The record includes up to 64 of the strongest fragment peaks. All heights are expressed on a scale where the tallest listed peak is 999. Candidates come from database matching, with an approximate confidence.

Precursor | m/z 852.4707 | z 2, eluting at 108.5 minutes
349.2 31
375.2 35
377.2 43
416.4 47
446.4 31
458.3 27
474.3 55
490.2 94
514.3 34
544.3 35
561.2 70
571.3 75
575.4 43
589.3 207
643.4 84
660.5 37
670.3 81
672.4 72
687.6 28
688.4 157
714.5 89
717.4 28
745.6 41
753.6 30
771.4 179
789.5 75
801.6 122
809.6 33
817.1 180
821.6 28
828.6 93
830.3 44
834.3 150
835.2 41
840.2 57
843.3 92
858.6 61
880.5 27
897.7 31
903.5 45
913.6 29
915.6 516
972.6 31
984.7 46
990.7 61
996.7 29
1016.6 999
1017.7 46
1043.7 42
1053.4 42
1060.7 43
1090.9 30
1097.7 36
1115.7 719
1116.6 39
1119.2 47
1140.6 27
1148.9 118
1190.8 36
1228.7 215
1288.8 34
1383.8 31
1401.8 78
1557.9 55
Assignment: VN[Deamidated]GGFIVTGGSANLLGVK
Chance of being right: 90%
Other possibilities: -
Mods: deamidation on N2
Formula: C76H126N20O24
Calculated monoisotopic mass: 1702.9254 Da
Matched intensity: 72%
Cleavages seen: 12 of 17
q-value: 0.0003
Protein match: Cell division protein FtsA (ftsA, P63764)
Protein's organism: Staphylococcus aureus
Precursor neutral mass: 1702.927 Da
Residues whose order the peaks leave open: V1-N2, G3-F5, N13-L14, G16-V17
Ions assigned:
ion	m/z
y4	416.4
y6	643.4
y7	714.5
y8	801.6
y9	858.6
y10	915.6
y11	1016.6
y12	1115.7
y13	1228.7
y16++	745.6
b6	589.3
b7	688.4
b8	789.5
b10	903.5
b11	990.7
b14	1288.8
b15	1401.8
b17	1557.9
y12-H2O	1097.7
b6-H2O	571.3
b7-H2O	670.3
b8-H2O	771.4
b9-H2O	828.6
b11-H2O	972.6
b12-H2O	1043.7
b15-H2O	1383.8
a7	660.5
p-H2O++	843.3
y11 iso1	1017.7
y12 iso1	1116.6

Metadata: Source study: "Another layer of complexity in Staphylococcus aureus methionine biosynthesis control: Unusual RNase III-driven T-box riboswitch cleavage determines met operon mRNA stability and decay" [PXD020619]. Organism: Staphylococcus aureus subsp. aureus str. Newman. Sample conditions: strain: Newman; material: cells; medium: chemically defined medium without methionine; treatment: methionine addition after methionine deprivation; dose: 10 mM methionine; time: 240 min after methionine addition; method: Orbitrap Elite, label-free. Enzymatic digestion was performed using trypsin. Precursor fragmentation: CID. Fragment tolerance: 0.5 m/z.